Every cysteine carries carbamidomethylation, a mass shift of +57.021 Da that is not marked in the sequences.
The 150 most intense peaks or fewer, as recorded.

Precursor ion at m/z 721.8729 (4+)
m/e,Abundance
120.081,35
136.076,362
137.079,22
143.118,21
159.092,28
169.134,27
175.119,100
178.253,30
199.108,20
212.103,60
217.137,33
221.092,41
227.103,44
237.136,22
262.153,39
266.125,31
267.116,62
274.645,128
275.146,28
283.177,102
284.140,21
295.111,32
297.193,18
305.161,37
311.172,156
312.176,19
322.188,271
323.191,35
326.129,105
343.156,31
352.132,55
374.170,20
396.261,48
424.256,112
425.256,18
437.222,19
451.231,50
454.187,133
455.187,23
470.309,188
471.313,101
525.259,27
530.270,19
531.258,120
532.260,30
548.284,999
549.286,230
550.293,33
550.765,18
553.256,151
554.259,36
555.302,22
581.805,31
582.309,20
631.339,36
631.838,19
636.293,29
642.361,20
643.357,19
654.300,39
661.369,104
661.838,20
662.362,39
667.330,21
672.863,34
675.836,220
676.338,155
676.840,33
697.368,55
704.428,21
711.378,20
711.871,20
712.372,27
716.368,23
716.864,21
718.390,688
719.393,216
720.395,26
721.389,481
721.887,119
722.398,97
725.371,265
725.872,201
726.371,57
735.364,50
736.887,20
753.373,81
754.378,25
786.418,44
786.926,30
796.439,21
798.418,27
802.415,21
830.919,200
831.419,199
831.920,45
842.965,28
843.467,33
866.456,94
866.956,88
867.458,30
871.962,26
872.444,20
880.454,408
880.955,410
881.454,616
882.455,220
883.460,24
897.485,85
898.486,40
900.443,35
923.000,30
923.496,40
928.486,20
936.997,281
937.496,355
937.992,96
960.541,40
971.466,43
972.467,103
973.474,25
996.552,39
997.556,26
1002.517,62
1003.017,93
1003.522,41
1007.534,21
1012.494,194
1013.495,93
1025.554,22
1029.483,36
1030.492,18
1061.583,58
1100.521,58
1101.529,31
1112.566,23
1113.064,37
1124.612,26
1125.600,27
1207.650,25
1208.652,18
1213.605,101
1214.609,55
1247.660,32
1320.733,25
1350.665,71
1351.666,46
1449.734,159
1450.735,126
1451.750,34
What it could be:
* MGHQVTVFEALHVPGGVLMYGIPEFR: near certain, 99%
PTMs: none
Monoisotopic mass: 2883.4564 Da
Mass error: +2.1 ppm
Precursor neutral mass: 2883.462 Da
Explained peaks: 175.119 [y1 +R] | 322.188 [y2 +F] | 451.231 [y3 +E] | 548.284 [y4 +P] | 274.645 [y4(2+)] | 661.369 [y5 +I] | 718.390 [y6 +G] | 881.454 [y7 +Y] | 1012.494 [y8 +M] | 711.378 [y19(3+)] | 326.129 [b3 +MGH] | 454.187 [b4 +Q] | 553.256 [b5 +V] | 654.300 [b6 +T] | 753.373 [b7 +V] | 900.443 [b8 +F] | 1029.483 [b9 +E] | 1100.521 [b10 +A] | 550.765 [b10(2+)] | 1213.605 [b11 +L] | 1350.665 [b12 +H] | 675.836 [b12(2+)] | 1449.734 [b13 +V] | 725.371 [b13(2+)] | 802.415 [b15(2+) +PG] | 830.919 [b16(2+) +G] | 880.454 [b17(2+) +V] | 936.997 [b18(2+) +L] | 1002.517 [b19(2+) +M] | 1112.566 [b21(2+) +YG] | 305.161 [y2-NH3] | 530.270 [y4-H2O] | 531.258 [y4-NH3] | 636.293 [b6-H2O] | 735.364 [b7-H2O] | 716.368 [b13-H2O(2+)] | 525.259 [a5] | 872.444 [a8] | 199.108 [int. PE-CO] | 212.103 [int. PGG] | 221.092 [int. YG] | 227.103 [int. PE] | 237.136 [int. HV] | 266.125 [int. HQ] | 267.116 [int. MY-CO] | 295.111 [int. MY] | 311.172 [int. VPGG] | 352.132 [int. MYG] | 374.170 [int. PEF] | 424.256 [int. PGGVL] | 120.081 [immonium F] | 136.076 [immonium Y] | 137.079 [immonium Y isotope] | 275.146 [y4(2+) isotope] | 312.176 [int. VPGG isotope] | 323.191 [y2 isotope] | 425.256 [int. PGGVL isotope] | 455.187 [b4 isotope] | 532.260 [y4-NH3 isotope] | 549.286 [y4 isotope] | 550.293 [y4 2nd isotope] | 554.259 [b5 isotope] | 676.338 [b12(2+) isotope] | 676.840 [b12(2+) 2nd isotope] | 716.864 [b13-H2O(2+) isotope] | 719.393 [y6 isotope] | 720.395 [y6 2nd isotope] | 725.872 [b13(2+) isotope] | 726.371 [b13(2+) 2nd isotope] | 754.378 [b7 isotope] | 831.419 [b16(2+) isotope] | 831.920 [b16(2+) 2nd isotope] | 880.955 [b17(2+) isotope] | 882.455 [y7 isotope] | 883.460 [y7 2nd isotope] | 937.496 [b18(2+) isotope] | 937.992 [b18(2+) 2nd isotope] | 1003.017 [b19(2+) isotope] | 1003.522 [b19(2+) 2nd isotope] | 1013.495 [y8 isotope] | 1030.492 [b9 isotope] | 1101.529 [b10 isotope] | 1113.064 [b21(2+) isotope] | 1214.609 [b11 isotope] | 1351.666 [b12 isotope] | 1450.735 [b13 isotope] | 1451.750 [b13 2nd isotope]

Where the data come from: Sample origin: Moorella thermoacetica ATCC 39073. The sample: strain: ATCC 39073. Proteins were proteolysed with trypsin. Instrument used: Orbitrap Fusion Lumos. Fragmentation used: HCD.